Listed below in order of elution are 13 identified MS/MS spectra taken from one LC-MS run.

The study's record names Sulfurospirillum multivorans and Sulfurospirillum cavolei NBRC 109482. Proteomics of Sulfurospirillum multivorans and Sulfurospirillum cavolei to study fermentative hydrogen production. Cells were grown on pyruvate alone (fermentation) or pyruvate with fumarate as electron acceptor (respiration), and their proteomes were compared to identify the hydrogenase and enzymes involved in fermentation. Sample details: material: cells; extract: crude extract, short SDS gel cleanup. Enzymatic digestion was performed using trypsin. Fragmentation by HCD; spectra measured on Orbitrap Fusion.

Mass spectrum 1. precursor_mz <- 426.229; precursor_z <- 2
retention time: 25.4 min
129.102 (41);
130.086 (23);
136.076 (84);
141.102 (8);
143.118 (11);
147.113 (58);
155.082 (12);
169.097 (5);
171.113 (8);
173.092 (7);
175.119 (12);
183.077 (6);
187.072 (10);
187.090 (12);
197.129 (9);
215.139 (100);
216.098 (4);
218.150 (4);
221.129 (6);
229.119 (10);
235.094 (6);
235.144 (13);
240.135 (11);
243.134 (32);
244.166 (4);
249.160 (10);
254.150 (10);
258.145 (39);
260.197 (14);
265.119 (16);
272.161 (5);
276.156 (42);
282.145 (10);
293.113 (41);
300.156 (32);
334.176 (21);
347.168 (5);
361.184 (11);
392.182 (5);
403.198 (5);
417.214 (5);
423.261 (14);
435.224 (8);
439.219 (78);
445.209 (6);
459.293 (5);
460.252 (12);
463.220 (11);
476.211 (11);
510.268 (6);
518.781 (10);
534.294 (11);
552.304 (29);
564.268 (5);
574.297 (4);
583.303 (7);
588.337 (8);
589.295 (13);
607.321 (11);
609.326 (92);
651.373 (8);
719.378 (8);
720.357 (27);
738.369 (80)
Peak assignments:
y1-H2O	129.102
y1-NH3	130.086
Imm-Y	136.076
y1	147.113
a2	173.092
b2-H2O	183.077
y2	260.197
a3	272.161
b3-H2O	282.145
b3	300.156
internal VEY	392.182
y3	423.261
internal AVEY	463.220
y4-H2O	534.294
y4	552.304
y5	651.373
Shortlist:
- EAVEYIK 95%
- IEGIYEK 5%
Cleavages seen: 5 of 6

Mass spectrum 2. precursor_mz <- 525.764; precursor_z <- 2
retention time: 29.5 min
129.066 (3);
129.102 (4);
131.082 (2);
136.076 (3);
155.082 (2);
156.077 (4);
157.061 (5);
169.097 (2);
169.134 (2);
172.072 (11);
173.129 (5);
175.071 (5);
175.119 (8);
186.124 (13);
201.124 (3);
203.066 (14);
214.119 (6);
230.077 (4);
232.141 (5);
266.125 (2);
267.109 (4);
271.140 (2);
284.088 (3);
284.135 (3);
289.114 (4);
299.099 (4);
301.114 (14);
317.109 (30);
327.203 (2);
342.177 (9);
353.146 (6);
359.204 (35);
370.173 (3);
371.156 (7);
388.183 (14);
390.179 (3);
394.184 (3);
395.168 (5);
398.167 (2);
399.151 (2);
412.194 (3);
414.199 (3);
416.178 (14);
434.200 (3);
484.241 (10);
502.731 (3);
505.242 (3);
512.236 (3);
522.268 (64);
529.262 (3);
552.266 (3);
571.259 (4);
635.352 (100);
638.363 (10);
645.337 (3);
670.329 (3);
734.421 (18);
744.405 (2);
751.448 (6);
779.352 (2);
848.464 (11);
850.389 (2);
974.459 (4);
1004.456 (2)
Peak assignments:
Imm-Y	136.076
a2	175.071
y1	175.119
internal NV-CO	186.124
b2	203.066
internal NV	214.119
internal DN	230.077
a3	289.114
b3-H2O	299.099
b3	317.109
internal NVL	327.203
y3-NH3	342.177
y3	359.204
a4	388.183
b4-H2O	398.167
b4-NH3	399.151
b4	416.178
y4-NH3	505.242
b5-NH3	512.236
y4	522.268
b5	529.262
y5	635.352
y6	734.421
y7	848.464
Shortlist:
- SDNVLYPSR 99%
Cleavages seen: 6 of 8
Probably co-isolated: NGEIIIQQH (2+, m/z 526.28): y1 156.077, b2 172.072, y2 284.135, b3 301.114, y3 412.194, b4 414.199, y5 638.363, y6 751.448

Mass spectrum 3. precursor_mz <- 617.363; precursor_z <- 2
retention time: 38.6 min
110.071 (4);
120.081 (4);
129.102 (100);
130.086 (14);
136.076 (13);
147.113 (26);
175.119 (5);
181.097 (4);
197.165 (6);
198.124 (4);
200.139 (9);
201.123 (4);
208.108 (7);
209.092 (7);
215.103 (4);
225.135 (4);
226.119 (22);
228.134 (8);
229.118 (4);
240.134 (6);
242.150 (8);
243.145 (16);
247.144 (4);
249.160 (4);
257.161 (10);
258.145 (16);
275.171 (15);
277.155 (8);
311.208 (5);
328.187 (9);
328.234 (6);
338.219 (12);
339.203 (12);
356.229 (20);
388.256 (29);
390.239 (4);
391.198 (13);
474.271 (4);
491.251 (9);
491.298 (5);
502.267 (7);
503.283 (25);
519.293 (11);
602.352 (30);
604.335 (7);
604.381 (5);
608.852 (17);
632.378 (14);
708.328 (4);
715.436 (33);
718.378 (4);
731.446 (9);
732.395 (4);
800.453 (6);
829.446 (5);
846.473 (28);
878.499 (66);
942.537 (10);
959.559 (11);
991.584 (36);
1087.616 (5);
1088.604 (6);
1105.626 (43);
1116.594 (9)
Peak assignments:
y1-H2O	129.102
y1-NH3	130.086
Imm-Y	136.076
y1	147.113
internal NI-CO	200.139
internal DL-CO	201.123
internal VD	215.103
b2-H2O	225.135
b2-NH3	226.119
internal NI	228.134
internal DL	229.118
internal LQ	242.150
b2	243.145
internal IY-CO	249.160
y2-H2O	257.161
y2-NH3	258.145
y2	275.171
internal IY	277.155
internal IVD	328.187
a3	328.234
b3-H2O	338.219
b3-NH3	339.203
b3	356.229
y3	388.256
internal IYI	390.239
internal NIY	391.198
internal YIVD	491.251
a4	491.298
b4-NH3	502.267
y4	503.283
b4	519.293
y5	602.352
a5	604.381
precursor-NH3²⁺	608.852
b5	632.378
y6	715.436
b6	731.446
b7-NH3	829.446
b7	846.473
y7	878.499
b8-NH3	942.537
b8	959.559
y8	991.584
b9	1087.616
y9-NH3	1088.604
y9	1105.626
Shortlist:
- KNIYIVDLQK 99%
Cleavages seen: 9 of 9

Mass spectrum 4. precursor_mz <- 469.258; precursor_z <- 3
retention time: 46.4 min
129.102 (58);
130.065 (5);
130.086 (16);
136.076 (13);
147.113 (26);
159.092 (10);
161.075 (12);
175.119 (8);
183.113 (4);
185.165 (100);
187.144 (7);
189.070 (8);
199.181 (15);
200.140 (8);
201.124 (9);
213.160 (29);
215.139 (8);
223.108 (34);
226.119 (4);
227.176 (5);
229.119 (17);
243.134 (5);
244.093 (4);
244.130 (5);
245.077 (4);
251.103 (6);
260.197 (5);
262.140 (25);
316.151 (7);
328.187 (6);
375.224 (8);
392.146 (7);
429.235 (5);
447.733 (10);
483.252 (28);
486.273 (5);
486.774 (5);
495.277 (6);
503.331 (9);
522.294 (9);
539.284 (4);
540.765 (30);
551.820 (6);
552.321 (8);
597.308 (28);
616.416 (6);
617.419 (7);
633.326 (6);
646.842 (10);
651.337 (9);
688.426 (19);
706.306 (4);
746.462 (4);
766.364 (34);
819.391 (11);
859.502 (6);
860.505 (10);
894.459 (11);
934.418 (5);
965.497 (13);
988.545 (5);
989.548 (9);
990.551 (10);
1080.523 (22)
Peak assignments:
y1-H2O	129.102
y1-NH3	130.086
y1	147.113
a2	185.165
internal AK	200.140
internal ID-CO	201.124
b2	213.160
internal ID	229.119
y2-H2O	244.130
internal DE	245.077
y2	262.140
internal VID	328.187
y3	375.224
internal DEF	392.146
y7²⁺	447.733
y8²⁺	483.252
y4	522.294
y9²⁺	540.765
y10²⁺	597.308
y5-H2O	633.326
y11²⁺	646.842
y5	651.337
y6	766.364
y7	894.459
y8	965.497
y9	1080.523
Shortlist:
- IVIDAKDEFLDK 99%
Cleavages seen: 11 of 11

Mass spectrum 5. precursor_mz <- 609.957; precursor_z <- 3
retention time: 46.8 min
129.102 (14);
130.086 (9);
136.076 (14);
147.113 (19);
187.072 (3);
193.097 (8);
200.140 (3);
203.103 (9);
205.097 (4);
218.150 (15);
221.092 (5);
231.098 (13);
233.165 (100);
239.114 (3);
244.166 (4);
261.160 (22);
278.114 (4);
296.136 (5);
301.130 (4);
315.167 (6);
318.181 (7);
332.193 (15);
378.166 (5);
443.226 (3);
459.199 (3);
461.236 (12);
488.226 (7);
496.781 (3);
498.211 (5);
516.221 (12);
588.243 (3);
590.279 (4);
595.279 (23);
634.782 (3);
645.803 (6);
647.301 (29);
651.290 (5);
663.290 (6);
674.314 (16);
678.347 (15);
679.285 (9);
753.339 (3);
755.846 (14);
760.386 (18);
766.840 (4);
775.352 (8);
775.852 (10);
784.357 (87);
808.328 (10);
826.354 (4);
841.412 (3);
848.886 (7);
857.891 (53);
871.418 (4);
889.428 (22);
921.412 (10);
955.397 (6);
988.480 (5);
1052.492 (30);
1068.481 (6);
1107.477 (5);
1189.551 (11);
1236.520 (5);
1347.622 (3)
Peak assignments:
y1-H2O	129.102
y1-NH3	130.086
Imm-Y	136.076
y1	147.113
internal GE	187.072
internal GY-CO	193.097
y2-H2O	200.140
internal FG	205.097
y2	218.150
internal GY	221.092
a2	233.165
internal TH	239.114
b2	261.160
internal GYG	278.114
internal GTH	296.136
internal HY	301.130
y3-NH3	315.167
b3	318.181
y3	332.193
y4-H2O	443.226
internal YGTH	459.199
y4	461.236
y5	590.279
y10²⁺	595.279
y11²⁺	645.803
y6	647.301
y12²⁺	674.314
y13²⁺	755.846
y7	760.386
y14-H2O²⁺	775.352
y14-H2O²⁺ iso1	775.852
y14²⁺	784.357
y15-H2O²⁺	848.886
y15²⁺	857.891
y8-H2O	871.418
y8	889.428
y9	1052.492
b9	1068.481
y10	1189.551
y12	1347.622
Shortlist:
- IFGYGTHYEIGEENAK 99%
Cleavages seen: 15 of 15

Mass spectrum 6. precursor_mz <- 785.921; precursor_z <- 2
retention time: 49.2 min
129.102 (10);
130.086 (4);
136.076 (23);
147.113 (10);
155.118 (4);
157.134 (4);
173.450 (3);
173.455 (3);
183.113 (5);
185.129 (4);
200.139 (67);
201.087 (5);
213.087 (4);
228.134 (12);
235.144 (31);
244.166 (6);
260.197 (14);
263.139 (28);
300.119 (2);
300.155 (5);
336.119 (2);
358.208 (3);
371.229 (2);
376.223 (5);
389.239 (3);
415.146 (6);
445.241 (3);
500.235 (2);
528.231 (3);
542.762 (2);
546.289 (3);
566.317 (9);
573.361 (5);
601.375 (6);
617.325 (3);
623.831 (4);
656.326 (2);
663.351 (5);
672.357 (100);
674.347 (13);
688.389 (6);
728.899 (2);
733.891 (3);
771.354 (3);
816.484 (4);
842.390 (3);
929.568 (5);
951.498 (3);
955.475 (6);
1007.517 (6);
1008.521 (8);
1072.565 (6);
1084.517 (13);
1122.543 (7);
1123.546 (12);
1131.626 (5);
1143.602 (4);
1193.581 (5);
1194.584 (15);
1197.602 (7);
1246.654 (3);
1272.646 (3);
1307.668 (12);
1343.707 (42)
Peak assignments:
y1-H2O	129.102
y1-NH3	130.086
y1	147.113
internal AI-CO	157.134
internal AI	185.129
a2	200.139
internal PD	213.087
b2	228.134
y2	260.197
internal PDS	300.119
internal DAI	300.155
y3-H2O	371.229
y3	389.239
internal PDSD	415.146
internal PDSDL	528.231
y10²⁺	566.317
y5	573.361
y11²⁺	623.831
b12²⁺	656.326
y12-H2O²⁺	663.351
y12²⁺	672.357
y6	688.389
y13²⁺	728.899
y7	816.484
y8	929.568
y10	1131.626
y11	1246.654
y12	1343.707
Shortlist:
- NIPDSDLKDAIEIK 99%
Cleavages seen: 11 of 13
Probably co-isolated: YVLADGYLGATSNPK (2+, m/z 784.90): y2 244.166, b2 263.139, y3 358.208, b3 376.223, y4 445.241, y5 546.289, y6 617.325, y7 674.347, y10 1007.517, y11 1122.543, y12 1193.581

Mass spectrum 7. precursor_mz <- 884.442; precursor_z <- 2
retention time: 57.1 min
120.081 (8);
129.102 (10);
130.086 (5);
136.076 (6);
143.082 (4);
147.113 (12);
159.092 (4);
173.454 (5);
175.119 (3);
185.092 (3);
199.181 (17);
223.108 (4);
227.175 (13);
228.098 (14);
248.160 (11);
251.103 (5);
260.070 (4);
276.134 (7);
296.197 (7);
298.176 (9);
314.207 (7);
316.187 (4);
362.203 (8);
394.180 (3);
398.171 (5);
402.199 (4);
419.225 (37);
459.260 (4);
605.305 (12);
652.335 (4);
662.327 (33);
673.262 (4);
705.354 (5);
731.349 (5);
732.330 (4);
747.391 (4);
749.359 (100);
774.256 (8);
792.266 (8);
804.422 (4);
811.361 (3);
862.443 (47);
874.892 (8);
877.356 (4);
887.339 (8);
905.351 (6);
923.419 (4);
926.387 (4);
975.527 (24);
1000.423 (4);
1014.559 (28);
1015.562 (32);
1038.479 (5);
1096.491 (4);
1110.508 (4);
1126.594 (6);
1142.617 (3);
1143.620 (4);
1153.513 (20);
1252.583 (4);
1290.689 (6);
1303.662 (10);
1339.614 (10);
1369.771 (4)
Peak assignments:
Imm-Y	136.076
y1	175.119
b2-H2O	185.092
b3-H2O	298.176
b3	316.187
y7	811.361
y8	926.387
y10	1096.491
y11	1153.513
y12	1252.583
y13	1339.614
Shortlist:
- TTLISVGGIDSADEAYR 90%
Cleavages seen: 8 of 16

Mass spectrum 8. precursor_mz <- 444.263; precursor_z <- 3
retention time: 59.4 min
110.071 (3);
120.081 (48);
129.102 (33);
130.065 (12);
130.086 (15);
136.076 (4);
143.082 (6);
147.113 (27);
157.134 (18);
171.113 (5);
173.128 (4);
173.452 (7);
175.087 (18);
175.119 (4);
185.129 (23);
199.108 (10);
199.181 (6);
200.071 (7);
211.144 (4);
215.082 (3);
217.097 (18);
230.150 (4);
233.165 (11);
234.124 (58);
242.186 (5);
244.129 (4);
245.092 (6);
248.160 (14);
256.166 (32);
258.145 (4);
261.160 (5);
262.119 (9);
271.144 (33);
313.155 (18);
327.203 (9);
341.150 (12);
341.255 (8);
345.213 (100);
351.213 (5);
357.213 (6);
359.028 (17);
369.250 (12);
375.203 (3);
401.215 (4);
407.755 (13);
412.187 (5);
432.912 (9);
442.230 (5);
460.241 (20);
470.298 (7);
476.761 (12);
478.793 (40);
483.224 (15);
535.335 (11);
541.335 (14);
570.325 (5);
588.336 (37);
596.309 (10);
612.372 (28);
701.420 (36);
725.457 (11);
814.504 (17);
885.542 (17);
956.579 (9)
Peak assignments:
Imm-F	120.081
y1-H2O	129.102
y1-NH3	130.086
internal AA	143.082
y1	147.113
internal LA-CO	157.134
internal PT-CO	171.113
internal LA	185.129
internal PT	199.108
y2-H2O	230.150
internal FL-CO	233.165
a2	234.124
internal IK	242.186
internal KD	244.129
b2-NH3	245.092
y2	248.160
internal LAA	256.166
internal FL	261.160
b2	262.119
y3-H2O	327.203
y3	345.213
y6²⁺	351.213
internal IKD	357.213
internal LAAL	369.250
b3	375.203
y7²⁺	407.755
y4-H2O	442.230
y4	460.241
internal LIKD	470.298
y9²⁺	478.793
y10²⁺	535.335
y5-H2O	570.325
y5	588.336
y6	701.420
y7	814.504
y8	885.542
y9	956.579
Shortlist:
- NFLAALIKDPTK 99%
Cleavages seen: 10 of 11

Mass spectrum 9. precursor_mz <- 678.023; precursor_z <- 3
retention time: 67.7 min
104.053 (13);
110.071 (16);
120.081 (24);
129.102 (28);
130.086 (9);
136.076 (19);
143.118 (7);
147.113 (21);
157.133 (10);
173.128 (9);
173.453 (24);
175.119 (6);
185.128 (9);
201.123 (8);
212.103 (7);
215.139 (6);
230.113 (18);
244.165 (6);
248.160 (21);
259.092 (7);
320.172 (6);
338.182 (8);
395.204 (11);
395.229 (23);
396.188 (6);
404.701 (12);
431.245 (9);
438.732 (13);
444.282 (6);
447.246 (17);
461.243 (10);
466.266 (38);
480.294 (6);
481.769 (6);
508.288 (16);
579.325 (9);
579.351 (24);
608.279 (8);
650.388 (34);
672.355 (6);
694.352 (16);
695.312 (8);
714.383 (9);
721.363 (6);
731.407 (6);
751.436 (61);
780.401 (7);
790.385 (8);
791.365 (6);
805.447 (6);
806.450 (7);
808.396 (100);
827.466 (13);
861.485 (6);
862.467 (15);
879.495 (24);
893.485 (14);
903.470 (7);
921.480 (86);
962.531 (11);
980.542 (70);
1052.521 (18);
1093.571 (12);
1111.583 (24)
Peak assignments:
Imm-M	104.053
Imm-H	110.071
Imm-F	120.081
y1-H2O	129.102
y1-NH3	130.086
y1	147.113
internal IA-CO	157.133
a2	173.128
internal IA	185.128
b2	201.123
internal TQ-H2O	212.103
internal TQ	230.113
y2	248.160
b3-H2O	320.172
b3	338.182
b4	395.204
y3	395.229
b8-NH3²⁺	396.188
b8²⁺	404.701
y8-H2O²⁺	431.245
b9²⁺	461.243
y4	466.266
a5	480.294
y9-H2O²⁺	481.769
b5	508.288
b6	579.325
y5	579.351
y6	650.388
b7	694.352
y7	751.436
a8	780.401
b8-H2O	790.385
b8-NH3	791.365
b8	808.396
y8-H2O	861.485
y8-NH3	862.467
y8	879.495
a9	893.485
b9-H2O	903.470
b9	921.480
y9-H2O	962.531
y9	980.542
b10	1052.521
y10-H2O	1093.571
y10	1111.583
Shortlist:
- LSHGIADNLMTQTAIAFTK 99%
Cleavages seen: 17 of 18

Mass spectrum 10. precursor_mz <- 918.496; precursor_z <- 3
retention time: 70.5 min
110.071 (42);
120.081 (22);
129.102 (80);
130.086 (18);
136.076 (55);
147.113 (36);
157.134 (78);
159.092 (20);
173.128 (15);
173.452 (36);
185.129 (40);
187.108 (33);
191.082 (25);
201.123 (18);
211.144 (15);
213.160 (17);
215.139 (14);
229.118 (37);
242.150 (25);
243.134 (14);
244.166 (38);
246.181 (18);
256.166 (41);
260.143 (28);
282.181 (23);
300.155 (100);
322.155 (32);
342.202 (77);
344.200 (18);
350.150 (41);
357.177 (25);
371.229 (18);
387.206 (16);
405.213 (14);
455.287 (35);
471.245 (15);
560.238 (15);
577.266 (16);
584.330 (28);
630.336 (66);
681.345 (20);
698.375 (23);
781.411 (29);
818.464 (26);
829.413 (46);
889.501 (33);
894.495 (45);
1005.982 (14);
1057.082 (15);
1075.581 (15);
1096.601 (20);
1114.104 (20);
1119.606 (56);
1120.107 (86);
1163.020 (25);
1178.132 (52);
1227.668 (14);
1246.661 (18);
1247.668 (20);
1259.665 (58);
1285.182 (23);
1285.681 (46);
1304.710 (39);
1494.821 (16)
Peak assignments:
y1-H2O	129.102
y1-NH3	130.086
y1	147.113
a2	157.134
Imm-W	159.092
b2	185.129
y2	246.181
b3	300.155
y11²⁺	630.336
y7	818.464
y8	889.501
y19²⁺	1057.082
y9	1075.581
y20²⁺	1114.104
y22²⁺	1178.132
y23²⁺	1227.668
y11	1259.665
y24²⁺	1285.182
y24²⁺ iso1	1285.681
b15	1494.821
Shortlist:
- AIDVGANGLIKVEVDPSWASLKDEVK 90%
Cleavages seen: 11 of 25

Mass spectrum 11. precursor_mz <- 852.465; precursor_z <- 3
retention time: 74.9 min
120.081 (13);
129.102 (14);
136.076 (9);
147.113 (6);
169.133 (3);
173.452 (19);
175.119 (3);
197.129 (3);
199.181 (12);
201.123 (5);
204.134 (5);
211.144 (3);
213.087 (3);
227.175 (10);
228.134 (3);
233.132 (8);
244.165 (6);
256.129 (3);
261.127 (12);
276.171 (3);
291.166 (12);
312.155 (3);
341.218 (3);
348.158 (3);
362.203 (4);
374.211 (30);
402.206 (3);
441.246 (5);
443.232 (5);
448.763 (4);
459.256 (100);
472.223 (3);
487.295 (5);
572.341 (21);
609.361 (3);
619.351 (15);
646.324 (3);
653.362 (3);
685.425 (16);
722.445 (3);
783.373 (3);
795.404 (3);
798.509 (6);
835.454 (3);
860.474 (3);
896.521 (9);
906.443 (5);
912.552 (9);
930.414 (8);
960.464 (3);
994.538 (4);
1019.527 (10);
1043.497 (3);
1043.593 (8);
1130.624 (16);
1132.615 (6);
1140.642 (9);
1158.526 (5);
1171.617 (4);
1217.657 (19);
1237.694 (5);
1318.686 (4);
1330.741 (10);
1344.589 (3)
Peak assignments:
Imm-F	120.081
y1-H2O	129.102
y1	147.113
y2	244.165
b2	276.171
y8²⁺	448.763
y11²⁺	619.351
b7	860.474
y8	896.521
y9	1043.593
y10	1140.642
b10	1171.617
y11	1237.694
b11	1318.686
Shortlist:
- FKLPM[+15.9949]LNPVDFPPFPQIDAKPK 90%
Cleavages seen: 9 of 21
Probably co-isolated: ILM[+15.9949]LSSMNILLPASGK (2+, m/z 852.48): y2 204.134, b2 227.175, y3 291.166, y4 362.203, b3 374.211, y5 459.256, b4 487.295, y6 572.341, y7 685.425, y8 798.509, b8 906.443, y9 912.552, b9 1019.527, y11 1130.624, b10 1132.615, y12 1217.657, y13 1330.741

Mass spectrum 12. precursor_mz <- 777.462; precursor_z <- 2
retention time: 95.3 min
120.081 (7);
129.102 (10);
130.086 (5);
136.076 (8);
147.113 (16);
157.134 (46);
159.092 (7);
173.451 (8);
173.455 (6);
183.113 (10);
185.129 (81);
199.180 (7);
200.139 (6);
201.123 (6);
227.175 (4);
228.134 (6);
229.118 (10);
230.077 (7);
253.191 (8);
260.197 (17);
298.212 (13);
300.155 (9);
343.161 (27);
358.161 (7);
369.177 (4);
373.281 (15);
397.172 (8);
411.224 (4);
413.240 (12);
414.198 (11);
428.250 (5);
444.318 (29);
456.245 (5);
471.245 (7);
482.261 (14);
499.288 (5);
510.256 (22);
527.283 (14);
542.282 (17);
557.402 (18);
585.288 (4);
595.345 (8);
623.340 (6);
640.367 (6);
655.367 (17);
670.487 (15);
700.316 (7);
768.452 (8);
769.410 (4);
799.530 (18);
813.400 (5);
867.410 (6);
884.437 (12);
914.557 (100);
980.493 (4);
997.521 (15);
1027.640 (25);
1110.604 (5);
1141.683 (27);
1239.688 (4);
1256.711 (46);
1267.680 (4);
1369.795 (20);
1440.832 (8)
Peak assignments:
y1-H2O	129.102
y1-NH3	130.086
y1	147.113
a2	157.134
b2	185.129
internal II-CO	199.180
internal NI-CO	200.139
internal LD-CO	201.123
internal II	227.175
internal NI	228.134
internal LD	229.118
internal DN	230.077
y2	260.197
b3	298.212
internal ALD	300.155
internal LDN	343.161
internal IDE	358.161
y3	373.281
b4	413.240
internal ALDN	414.198
y4	444.318
internal LDNI	456.245
internal IDEI	471.245
a5	499.288
b5-NH3	510.256
b5	527.283
y5	557.402
b6-NH3	623.340
b6	640.367
y6	670.487
precursor-H2O²⁺	768.452
y7	799.530
b8-NH3	867.410
b8	884.437
y8	914.557
b9-NH3	980.493
b9	997.521
y9	1027.640
b10	1110.604
y10	1141.683
y11-NH3	1239.688
y11	1256.711
y12	1369.795
y13	1440.832
Shortlist:
- IALDNIDEIIALIK 99%
Cleavages seen: 13 of 13

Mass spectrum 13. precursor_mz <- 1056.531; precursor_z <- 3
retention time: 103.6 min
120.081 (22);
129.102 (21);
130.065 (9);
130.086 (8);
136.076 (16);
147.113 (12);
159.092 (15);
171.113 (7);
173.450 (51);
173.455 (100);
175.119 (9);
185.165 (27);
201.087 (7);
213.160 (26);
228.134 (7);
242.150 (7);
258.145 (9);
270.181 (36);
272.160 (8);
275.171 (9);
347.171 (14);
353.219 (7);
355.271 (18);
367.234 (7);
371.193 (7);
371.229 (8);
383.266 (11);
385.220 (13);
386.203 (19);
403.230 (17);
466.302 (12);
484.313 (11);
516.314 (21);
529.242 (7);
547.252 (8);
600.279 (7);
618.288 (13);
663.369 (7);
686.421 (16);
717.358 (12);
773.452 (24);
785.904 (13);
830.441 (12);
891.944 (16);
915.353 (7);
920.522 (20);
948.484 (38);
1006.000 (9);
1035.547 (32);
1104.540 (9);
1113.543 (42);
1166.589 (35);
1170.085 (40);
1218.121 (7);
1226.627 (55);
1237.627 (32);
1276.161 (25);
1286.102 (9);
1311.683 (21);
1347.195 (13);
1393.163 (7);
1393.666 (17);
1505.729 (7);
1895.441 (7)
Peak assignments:
Imm-F	120.081
y1-H2O	129.102
y1-NH3	130.086
y1	147.113
Imm-W	159.092
internal LG	171.113
a2	185.165
b2	213.160
internal IQ	242.150
y2-NH3	258.145
b3	270.181
internal GIT	272.160
y2	275.171
a4	355.271
internal SGII	371.229
b4	383.266
y3-H2O	385.220
y3-NH3	386.203
y3	403.230
b5-H2O	466.302
b5	484.313
y4	516.314
y6	686.421
y7	773.452
y8	920.522
y9	1035.547
y20-H2O²⁺	1104.540
y20²⁺	1113.543
y10	1166.589
y11	1237.627
y23²⁺	1286.102
y25²⁺	1393.163
y25²⁺ iso1	1393.666
Shortlist:
- VLGITLSEEEKAQMGASWAMDFSGIIQQK 99%
Cleavages seen: 16 of 28